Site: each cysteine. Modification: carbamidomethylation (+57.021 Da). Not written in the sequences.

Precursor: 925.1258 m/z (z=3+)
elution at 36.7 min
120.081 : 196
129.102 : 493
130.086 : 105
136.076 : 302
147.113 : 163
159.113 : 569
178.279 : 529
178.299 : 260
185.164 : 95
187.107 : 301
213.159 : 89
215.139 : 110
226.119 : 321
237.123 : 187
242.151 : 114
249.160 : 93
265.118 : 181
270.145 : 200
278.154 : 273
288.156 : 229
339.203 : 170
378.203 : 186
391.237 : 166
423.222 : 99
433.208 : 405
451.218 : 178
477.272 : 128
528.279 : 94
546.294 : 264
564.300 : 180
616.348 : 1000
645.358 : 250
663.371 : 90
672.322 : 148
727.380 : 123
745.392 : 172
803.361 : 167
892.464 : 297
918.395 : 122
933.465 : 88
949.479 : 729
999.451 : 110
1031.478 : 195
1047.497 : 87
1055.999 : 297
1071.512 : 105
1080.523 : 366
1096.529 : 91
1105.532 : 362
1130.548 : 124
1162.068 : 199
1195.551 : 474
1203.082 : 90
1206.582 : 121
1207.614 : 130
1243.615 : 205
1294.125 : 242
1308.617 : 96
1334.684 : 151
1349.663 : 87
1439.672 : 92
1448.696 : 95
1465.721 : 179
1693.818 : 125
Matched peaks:
147.11	y1
278.15	y2
391.24	y3
616.35	y5
745.39	y6
892.46	y7
949.48	y8
1080.52	y9
1195.55	y10
1308.62	y11
1439.67	y12
999.45	y17++
1056.00	y18++
1105.53	y19++
1162.07	y20++
1243.62	y21++
1294.13	y22++
187.11	b2
288.16	b3
451.22	b4
564.30	b5
663.37	b6
1206.58	b11
1334.68	b12
1465.72	b13
1693.82	b15
129.10	y1-H2O
130.09	y1-NH3
727.38	y6-H2O
1047.50	y18-NH3++
1096.53	y19-H2O++
270.15	b3-H2O
433.21	b4-H2O
546.29	b5-H2O
645.36	b6-H2O
1448.70	b13-NH3
159.11	a2
423.22	a4
185.16	internal LV-CO
213.16	internal LV
226.12	internal PQ
237.12	internal TY-CO
242.15	internal QI
265.12	internal TY
339.20	internal PQI
378.20	internal TYL
477.27	internal VTYL
120.08	immonium F
136.08	immonium Y
Peptide: SVTYLVLDEADKMLDMGFEPQIMK (99%)
PTMs: none | Molecular formula: C123H197N27O39S3 | Calculated mass: 2772.3424 Da | Precursor error: +4.7 ppm | Intensity explained: 83% | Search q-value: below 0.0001 | Protein match: RNA helicase (Ddx43, D3Z6P9) | Residues: 387-410 | Taxon: Mus musculus | Observed mass: 2772.356 Da | Stretches of unproven order: S1-V2, D8-D11, P20-Q21

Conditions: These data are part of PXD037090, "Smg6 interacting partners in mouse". This sample is of Mus musculus origin. Sample details: material: chromatoid body from testis; genotype: control (Smg6 floxed, Ngn3-Cre negative); extract: DDX4 immunoprecipitation (chromatoid body isolation). Protease used: trypsin. The instrument was LTQ Orbitrap Elite, and the fragmentation method was HCD.